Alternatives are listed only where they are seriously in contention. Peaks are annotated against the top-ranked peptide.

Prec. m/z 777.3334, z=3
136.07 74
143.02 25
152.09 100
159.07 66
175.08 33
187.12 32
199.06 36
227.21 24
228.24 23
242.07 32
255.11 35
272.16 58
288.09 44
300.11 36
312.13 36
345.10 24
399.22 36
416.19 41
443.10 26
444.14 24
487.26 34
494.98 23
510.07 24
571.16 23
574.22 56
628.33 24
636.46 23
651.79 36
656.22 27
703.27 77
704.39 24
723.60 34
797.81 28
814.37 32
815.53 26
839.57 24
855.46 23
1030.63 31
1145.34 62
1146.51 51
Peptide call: unassigned

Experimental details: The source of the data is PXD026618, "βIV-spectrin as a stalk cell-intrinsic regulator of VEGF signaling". Species of origin: Mus musculus. Instrument for these spectra: Orbitrap Fusion Lumos. Expect fragment mass errors of up to 0.5 m/z.